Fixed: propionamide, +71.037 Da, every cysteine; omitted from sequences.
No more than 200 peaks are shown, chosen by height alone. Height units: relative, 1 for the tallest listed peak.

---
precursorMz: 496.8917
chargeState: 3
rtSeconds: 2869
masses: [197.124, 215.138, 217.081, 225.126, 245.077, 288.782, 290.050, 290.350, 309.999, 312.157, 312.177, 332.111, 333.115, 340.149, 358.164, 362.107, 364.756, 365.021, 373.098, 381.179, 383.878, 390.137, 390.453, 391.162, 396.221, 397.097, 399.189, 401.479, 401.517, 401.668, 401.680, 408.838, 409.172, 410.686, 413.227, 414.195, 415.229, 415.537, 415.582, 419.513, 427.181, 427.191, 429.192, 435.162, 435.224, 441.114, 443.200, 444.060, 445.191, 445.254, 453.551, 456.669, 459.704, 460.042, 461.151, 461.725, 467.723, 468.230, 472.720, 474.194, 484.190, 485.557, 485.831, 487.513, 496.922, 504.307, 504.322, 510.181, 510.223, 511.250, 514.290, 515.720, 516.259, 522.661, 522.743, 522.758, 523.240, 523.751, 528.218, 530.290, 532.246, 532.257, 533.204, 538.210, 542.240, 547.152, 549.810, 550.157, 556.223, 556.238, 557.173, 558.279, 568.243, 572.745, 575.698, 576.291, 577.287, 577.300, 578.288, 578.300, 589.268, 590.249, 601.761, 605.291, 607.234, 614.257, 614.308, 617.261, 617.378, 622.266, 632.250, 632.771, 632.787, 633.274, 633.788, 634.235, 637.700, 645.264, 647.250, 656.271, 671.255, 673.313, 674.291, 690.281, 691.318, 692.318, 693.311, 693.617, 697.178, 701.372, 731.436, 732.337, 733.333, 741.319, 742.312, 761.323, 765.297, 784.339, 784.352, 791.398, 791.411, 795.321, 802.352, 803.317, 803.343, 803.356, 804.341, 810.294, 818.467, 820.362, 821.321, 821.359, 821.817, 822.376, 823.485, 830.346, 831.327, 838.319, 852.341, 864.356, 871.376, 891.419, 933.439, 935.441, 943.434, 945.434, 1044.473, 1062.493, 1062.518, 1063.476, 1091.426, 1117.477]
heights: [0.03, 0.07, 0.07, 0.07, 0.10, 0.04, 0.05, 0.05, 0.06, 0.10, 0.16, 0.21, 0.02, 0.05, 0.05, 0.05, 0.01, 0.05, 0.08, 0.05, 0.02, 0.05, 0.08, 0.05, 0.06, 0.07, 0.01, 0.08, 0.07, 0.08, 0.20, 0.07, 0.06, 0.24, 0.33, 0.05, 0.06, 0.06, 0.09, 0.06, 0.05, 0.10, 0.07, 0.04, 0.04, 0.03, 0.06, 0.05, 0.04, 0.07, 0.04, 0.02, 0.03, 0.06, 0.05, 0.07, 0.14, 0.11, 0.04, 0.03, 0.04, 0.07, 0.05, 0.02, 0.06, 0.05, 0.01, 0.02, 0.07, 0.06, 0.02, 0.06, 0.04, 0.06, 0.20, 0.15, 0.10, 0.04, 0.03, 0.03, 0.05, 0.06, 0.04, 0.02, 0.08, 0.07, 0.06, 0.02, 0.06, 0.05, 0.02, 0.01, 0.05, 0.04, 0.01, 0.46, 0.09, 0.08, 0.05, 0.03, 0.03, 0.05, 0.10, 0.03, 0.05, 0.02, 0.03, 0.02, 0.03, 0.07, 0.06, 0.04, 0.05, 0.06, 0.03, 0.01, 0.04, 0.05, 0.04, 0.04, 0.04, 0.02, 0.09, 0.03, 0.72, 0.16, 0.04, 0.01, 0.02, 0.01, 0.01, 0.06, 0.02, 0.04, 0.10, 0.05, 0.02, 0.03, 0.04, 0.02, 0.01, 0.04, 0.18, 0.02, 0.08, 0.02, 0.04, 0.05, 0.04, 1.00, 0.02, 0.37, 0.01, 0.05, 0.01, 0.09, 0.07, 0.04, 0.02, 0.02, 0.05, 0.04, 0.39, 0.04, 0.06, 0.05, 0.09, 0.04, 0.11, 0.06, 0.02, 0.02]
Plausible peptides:
1) (pyro)-ELSDEIEDYTHR, about even, 50%
Interpreted peaks: 217.08 is internal DE-CO, 225.13 is b2, 245.08 is internal DE, 312.16 is b3, 312.18 is y2, 332.11 is internal SDE, 333.12 is internal SDE 13C, 340.15 is internal DEI-H2O, 358.16 is internal DEI, 399.19 is a4, 401.68 is y6-H2O^2, 410.69 is y6^2, 413.23 is y3, 427.18 is b4, 445.19 is internal LSDE, 522.74 is y8-H2O^2, 523.24 is y8-H2O^2 13C, 538.21 is b5-H2O, 556.22 is b5, 558.28 is y4-H2O, 576.29 is y4, 589.27 is y9^2, 632.77 is y10^2, 633.27 is y10^2 13C, 673.31 is y5-H2O, 674.29 is y5-NH3, 691.32 is y5, 692.32 is y5 13C, 802.35 is y6-H2O, 803.34 is y6-NH3, 803.36 is y6-H2O 13C, 804.34 is y6-NH3 13C, 820.36 is y6, 821.36 is y6 13C, 933.44 is y7, 1044.47 is y8-H2O, 1062.49 is y8

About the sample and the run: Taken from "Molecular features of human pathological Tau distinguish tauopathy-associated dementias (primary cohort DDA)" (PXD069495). Taxon: Homo sapiens. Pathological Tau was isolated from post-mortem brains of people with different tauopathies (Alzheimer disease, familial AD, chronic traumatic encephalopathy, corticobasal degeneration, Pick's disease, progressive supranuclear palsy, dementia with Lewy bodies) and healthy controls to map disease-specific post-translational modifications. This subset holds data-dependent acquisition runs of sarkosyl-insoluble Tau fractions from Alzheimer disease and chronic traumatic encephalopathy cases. Sample conditions: material: cerebral cortex; clinical group: chronic traumatic encephalopathy; extract: sarkosyl-insoluble fraction. Enzyme used for proteolysis: trypsin. Data acquired on timsTOF Pro.